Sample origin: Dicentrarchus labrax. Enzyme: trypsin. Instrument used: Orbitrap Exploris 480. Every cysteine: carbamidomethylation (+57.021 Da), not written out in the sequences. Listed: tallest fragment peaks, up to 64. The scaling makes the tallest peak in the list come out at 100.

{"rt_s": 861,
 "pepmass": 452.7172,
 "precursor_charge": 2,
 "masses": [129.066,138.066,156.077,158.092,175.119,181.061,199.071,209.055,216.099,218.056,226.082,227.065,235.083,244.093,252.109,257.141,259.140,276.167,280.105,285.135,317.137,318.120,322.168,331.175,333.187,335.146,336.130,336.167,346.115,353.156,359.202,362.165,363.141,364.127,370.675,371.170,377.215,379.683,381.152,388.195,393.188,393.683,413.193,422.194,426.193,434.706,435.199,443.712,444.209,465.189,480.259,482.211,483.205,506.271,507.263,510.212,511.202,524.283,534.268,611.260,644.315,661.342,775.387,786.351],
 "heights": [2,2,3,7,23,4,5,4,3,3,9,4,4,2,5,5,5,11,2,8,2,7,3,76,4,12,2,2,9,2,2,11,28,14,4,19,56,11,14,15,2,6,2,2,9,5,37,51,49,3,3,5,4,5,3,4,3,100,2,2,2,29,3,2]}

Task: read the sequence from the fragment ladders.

A neutral mass of 903.420 Da follows from the precursor at m/z 452.7172 with charge 2+.

y ladder (C-terminus first), start = water + proton (19.018):
y1 175.119: +156.101 = R
y2 276.167: +101.048 = T
y3 377.215: +101.048 = T
y4 524.283: +147.068 = F
y5 661.342: +137.059 = H
y6 775.387: +114.045 = N
From the last y ion to the whole peptide (MH+): 129.04 = E

b ions in order from the N-terminus, measured from a proton (1.007):
b2 244.093: +243.086 = a gap consistent with D + Q, or E + N, or G + W
b3 381.152: +137.059 = H

Sequence matched: ENHFTTR (theoretical mass 903.420 Da).

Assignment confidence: very high
Assignments:
| m/z | ion |
|---|---|
| 524.283 | y4 |
| 331.175 | y5++ |
| 377.215 | y3 |
| 443.712 | prec-H2O++ |
| 444.209 | prec-NH3++ |
| 661.342 | y5 |
| 363.141 | b3-H2O |
| 175.119 | y1 |
| 388.195 | y6++ |
| 364.127 | b3-NH3 |
| 381.152 | b3 |
| 379.683 | y6-NH3++ |
| 276.167 | y2 |
| 226.082 | b2-H2O |
| 285.135 | HF internal |
| 158.092 | y1-NH3 |
| 257.141 | HF-CO internal |
| 252.109 | NH internal |
| 259.140 | y2-NH3 |
| 506.271 | y4-H2O |
| 227.065 | b2-NH3 |
| 510.212 | b4-H2O |
| 322.168 | y5-H2O++ |
| 216.099 | a2 |
| 775.387 | y6 |
| 244.093 | b2 |
| 644.315 | y5-NH3 |
| 611.260 | b5-H2O |
| 359.202 | y3-H2O |
| 353.156 | a3 |